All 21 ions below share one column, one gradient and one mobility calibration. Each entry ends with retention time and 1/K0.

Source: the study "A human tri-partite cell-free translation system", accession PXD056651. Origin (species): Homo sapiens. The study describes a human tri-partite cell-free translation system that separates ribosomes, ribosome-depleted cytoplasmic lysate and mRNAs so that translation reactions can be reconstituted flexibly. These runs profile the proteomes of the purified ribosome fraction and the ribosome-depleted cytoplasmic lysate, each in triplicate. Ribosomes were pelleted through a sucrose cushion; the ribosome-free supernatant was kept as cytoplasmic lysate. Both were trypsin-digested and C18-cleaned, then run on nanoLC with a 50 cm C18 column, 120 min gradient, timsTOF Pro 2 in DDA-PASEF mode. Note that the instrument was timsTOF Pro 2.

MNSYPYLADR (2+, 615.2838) RT 48.2 min; 1/K0 = 0.914
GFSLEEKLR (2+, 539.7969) RT 50.7 min; 1/K0 = 0.854
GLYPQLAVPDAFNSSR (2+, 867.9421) RT 87.3 min; 1/K0 = 1.074
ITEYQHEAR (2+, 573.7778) RT 10.7 min; 1/K0 = 0.889
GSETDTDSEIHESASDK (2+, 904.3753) RT 15.1 min; 1/K0 = 1.054
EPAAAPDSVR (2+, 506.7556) RT 19.2 min; 1/K0 = 0.844
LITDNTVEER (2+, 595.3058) RT 32.2 min; 1/K0 = 0.898
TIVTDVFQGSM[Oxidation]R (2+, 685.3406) RT 65.1 min; 1/K0 = 0.959
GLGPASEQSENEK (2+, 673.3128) RT 17.6 min; 1/K0 = 0.930
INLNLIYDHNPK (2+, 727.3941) RT 62.5 min; 1/K0 = 1.039
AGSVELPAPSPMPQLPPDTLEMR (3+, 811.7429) RT 98.7 min; 1/K0 = 0.951
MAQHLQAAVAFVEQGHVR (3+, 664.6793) RT 61.2 min; 1/K0 = 0.950
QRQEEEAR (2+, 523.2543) RT 2.4 min; 1/K0 = 0.846
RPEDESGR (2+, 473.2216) RT 2.8 min; 1/K0 = 0.775
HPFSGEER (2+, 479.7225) RT 10.4 min; 1/K0 = 0.820
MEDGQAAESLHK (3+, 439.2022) RT 17.0 min; 1/K0 = 0.763
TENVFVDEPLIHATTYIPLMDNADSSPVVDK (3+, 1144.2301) RT 104.0 min; 1/K0 = 1.118
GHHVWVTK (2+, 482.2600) RT 10.9 min; 1/K0 = 0.819
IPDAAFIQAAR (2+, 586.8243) RT 64.1 min; 1/K0 = 0.892
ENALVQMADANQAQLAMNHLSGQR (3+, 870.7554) RT 77.5 min; 1/K0 = 0.982
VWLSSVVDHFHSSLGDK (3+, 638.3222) RT 77.5 min; 1/K0 = 0.870